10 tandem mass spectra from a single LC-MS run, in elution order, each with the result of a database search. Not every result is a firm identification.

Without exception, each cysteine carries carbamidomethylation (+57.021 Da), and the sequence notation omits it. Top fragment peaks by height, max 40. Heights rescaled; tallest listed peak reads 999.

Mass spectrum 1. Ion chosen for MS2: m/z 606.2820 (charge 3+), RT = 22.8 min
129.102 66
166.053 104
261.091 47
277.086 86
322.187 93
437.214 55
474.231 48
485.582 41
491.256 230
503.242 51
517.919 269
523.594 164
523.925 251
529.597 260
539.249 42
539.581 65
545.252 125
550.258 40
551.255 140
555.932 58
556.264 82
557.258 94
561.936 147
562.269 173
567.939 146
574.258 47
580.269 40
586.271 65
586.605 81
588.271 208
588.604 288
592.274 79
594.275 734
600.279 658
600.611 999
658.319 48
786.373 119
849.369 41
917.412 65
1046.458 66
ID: DDDRGPRRGPEEDRF
Confidence in the match: 90%
Ions assigned:
322.187	y2 +RF
437.214	y3 +D
849.369	y7
503.242	y8^2+ +R
658.319	y11^2+ +GPR
491.256	y12^3+ +R
529.597	y13^3+ +D
567.939	y14^3+ +D
600.279	prec-H2O^3+
600.611	prec-NH3^3+

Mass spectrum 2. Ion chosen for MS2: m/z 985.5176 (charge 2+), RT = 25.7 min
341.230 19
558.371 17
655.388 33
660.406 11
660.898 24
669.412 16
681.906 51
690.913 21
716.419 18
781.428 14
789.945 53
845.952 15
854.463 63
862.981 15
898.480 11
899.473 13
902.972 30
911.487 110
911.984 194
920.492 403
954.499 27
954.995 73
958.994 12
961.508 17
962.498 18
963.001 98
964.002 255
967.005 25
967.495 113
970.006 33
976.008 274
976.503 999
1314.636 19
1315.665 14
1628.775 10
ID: AIRVTNPNARLRSEENE as its M+1 isotope
Confidence in the match: 90%
Ions assigned:
1314.636	y11
341.230	b3 +AIR
655.388	b6 +VTN
681.906	b12^2+
789.945	b14^2+ +SE
854.463	b15^2+ +E
911.487	b16^2+ +N
920.492	b9-NH3
716.419	b13-H2O^2+
781.428	b14-NH3^2+
845.952	b15-NH3^2+
902.972	b16-NH3^2+
976.008	prec-H2O^2+
976.503	prec-NH3^2+
911.984	b16^2+ iso1

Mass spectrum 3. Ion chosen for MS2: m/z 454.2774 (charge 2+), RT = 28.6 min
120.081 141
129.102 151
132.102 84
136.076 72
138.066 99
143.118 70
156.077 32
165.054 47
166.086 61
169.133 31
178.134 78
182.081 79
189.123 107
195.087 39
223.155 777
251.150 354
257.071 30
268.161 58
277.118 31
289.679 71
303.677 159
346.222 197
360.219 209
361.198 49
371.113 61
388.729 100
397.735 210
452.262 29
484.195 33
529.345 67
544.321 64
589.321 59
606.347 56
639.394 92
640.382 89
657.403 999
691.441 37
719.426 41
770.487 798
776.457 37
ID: HIQRAIGL
Confidence in the match: 99%
Ions assigned:
132.102	y1 +L
189.123	y2 +G
529.345	y5 +RAI
657.403	y6 +Q
770.487	y7 +I
251.150	b2 +HI
268.161	b4^2+ +QR
606.347	b5 +A
303.677	b5^2+
719.426	b6 +I
360.219	b6^2+
776.457	b7 +G
388.729	b7^2+
640.382	y6-NH3
361.198	b3-H2O
589.321	b5-NH3
223.155	a2

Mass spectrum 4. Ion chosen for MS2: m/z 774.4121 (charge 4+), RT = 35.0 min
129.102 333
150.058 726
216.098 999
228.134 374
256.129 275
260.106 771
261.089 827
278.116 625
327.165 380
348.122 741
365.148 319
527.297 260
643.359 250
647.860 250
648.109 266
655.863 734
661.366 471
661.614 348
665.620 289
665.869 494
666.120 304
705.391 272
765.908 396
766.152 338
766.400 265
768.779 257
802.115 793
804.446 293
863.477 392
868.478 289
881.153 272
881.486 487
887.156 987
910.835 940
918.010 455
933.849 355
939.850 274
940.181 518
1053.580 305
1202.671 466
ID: KRDPETKEITINFNPQLISVLKEMSY as its M+1 isotope
Confidence in the match: 45%
Ions assigned:
655.863	y11^2+
647.860	b11-NH3^2+

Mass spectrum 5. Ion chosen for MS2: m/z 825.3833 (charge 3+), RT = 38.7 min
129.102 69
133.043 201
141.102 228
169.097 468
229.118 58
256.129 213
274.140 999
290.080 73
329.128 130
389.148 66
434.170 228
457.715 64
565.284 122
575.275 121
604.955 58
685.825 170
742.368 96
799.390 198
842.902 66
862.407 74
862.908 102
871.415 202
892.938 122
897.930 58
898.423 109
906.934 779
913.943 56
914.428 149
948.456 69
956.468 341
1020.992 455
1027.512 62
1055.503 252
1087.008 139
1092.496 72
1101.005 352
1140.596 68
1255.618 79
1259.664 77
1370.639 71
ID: VDGRHPHDIIDDINSGAVECPAS
Confidence in the match: 99%
Ions assigned:
274.140	y3 +PAS
434.170	y4 +C
565.284	b5
799.390	b7 +PH
914.428	b8 +D
457.715	b8^2+
1027.512	b9 +I
1140.596	b10 +I
1255.618	b11 +D
1370.639	b12 +D
685.825	b12^2+
742.368	b13^2+ +I
842.902	b15^2+ +NS
871.415	b16^2+ +G
906.934	b17^2+ +A
956.468	b18^2+ +V
1020.992	b19^2+ +E
1101.005	b20^2+ +C
256.129	y3-H2O
862.407	b16-H2O^2+
862.908	b16-NH3^2+
897.930	b17-H2O^2+
898.423	b17-NH3^2+
1092.496	b20-NH3^2+
141.102	int(PA-CO)
169.097	int(PA)
229.118	int(DI)
290.080	int(EC)
329.128	int(CPA)
389.148	int(VEC)
133.043	immonium C(cam)

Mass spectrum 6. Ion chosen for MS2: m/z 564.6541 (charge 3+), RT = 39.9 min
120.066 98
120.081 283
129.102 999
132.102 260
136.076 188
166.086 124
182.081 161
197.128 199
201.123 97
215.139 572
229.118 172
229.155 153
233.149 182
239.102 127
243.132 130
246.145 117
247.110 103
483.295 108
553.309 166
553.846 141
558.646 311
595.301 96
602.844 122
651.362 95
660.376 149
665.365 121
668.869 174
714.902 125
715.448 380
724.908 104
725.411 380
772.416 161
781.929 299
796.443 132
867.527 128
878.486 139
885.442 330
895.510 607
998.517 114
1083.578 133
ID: KNELERNITIKLGY as its M+1 isotope
Confidence in the match: 90%
Ions assigned:
182.081	y1 +Y
239.102	y2 +G
724.908	y12^2+
781.929	y13^2+ +N
558.646	prec-NH3^3+
136.076	immonium Y
725.411	y12^2+ iso1

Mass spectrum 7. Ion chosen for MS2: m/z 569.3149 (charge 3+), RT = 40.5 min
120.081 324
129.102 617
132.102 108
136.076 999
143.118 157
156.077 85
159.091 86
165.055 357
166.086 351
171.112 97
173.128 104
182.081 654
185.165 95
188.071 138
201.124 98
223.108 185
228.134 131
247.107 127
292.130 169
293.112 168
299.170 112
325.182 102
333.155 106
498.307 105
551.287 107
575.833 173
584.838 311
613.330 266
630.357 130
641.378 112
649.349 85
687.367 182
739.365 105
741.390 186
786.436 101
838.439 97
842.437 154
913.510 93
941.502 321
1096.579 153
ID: LRIDDQTVKVINQY as its M+1 isotope
Confidence in the match: 99%
Ions assigned:
182.081	y1 +Y
498.307	b4
613.330	b5 +D
741.390	b6 +Q
842.437	b7 +T
941.502	b8 +V
584.838	b10^2+ +KV
641.378	b11^2+ +I
292.130	y2-H2O
293.112	y2-NH3
575.833	b10-H2O^2+
913.510	a8
173.128	int(TV-CO)
201.124	int(TV)
228.134	int(IN)
136.076	immonium Y

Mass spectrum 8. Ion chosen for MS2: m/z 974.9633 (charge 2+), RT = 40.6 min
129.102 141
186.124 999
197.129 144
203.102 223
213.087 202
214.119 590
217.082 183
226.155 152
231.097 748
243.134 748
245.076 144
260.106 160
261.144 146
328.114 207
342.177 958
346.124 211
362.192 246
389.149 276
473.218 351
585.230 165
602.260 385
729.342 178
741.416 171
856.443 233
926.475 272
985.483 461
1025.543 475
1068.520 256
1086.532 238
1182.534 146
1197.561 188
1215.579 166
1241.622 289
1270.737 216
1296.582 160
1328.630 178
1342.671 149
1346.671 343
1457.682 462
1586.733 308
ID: NVQMEPKVVTDTDETEL as its M+1 isotope
Confidence in the match: 99%
Ions assigned:
261.144	y2 +EL
362.192	y3 +T
1346.671	y12
214.119	b2 +NV
342.177	b3 +Q
473.218	b4 +M
602.260	b5 +E
926.475	b8 +PKV
1025.543	b9 +V
1241.622	b11 +TD
1342.671	b12 +T
1457.682	b13 +D
1586.733	b14 +E
243.134	y2-H2O
585.230	b5-NH3
186.124	a2
203.102	int(ET-CO)
213.087	int(ET-H2O)
217.082	int(TD)
226.155	int(PK)
231.097	int(ET)
245.076	int(DE)
260.106	int(QM)
328.114	int(TDE-H2O)
346.124	int(TDE)
389.149	int(QME)

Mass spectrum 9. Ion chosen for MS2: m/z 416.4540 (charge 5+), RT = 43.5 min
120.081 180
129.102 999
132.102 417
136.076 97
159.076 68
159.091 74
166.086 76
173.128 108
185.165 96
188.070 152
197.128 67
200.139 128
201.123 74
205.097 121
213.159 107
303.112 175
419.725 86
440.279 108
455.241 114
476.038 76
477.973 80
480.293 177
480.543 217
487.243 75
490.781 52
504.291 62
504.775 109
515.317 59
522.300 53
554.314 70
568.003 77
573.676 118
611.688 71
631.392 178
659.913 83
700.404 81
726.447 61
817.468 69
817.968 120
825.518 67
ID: AKGTEITHAVVIKKLNEIL as its M+1 isotope
Confidence in the match: 90%
Ions assigned:
132.102	y1 +L
200.139	b2 +AK
487.243	b5 +GTE
419.725	b8^2+ +ITH
455.241	b9^2+ +A
504.775	b10^2+ +V
554.314	b11^2+ +V
611.688	b17^3+
120.081	b3-H2O^2+

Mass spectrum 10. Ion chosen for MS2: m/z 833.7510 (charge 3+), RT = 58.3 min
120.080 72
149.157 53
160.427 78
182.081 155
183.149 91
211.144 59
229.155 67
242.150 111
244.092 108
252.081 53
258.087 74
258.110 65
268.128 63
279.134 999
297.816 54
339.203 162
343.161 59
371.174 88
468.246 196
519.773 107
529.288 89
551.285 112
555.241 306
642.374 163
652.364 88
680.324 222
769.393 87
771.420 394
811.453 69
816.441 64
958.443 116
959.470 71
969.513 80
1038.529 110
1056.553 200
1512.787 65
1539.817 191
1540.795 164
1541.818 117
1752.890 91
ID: RQMIIEPTSPCLLPDPLQEPY as its M+2 isotope
Confidence in the match: 60%
Could also be: RQMIIEPTSPCLLPDPLQ(deam)EPY as its M+1 isotope, probability 30%
Either deamidation, or the instrument picked a heavier isotope.
Ions assigned (best match):
182.081	y1 +Y
279.134	y2 +P
958.443	y8
529.288	b4
642.374	b5 +I
771.420	b6 +E
969.513	b8 +PT
1056.553	b9 +S
1539.817	b13
1038.529	b9-H2O
519.773	b9-H2O^2+
183.149	int(LP-CO)
211.144	int(LP)
242.150	int(LQ)
258.110	int(QE)
339.203	int(PLQ)
371.174	int(PCL)
468.246	int(PLQE)
551.285	int(PDPLQ)
680.324	int(PDPLQE)

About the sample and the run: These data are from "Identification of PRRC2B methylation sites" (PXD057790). Sample from Homo sapiens. Conditions of this sample: strain: HEK 293T; extract: chymotrypsin digest. Protein cleavage by chymotrypsin. MS/MS on Q Exactive, fragmentation by HCD.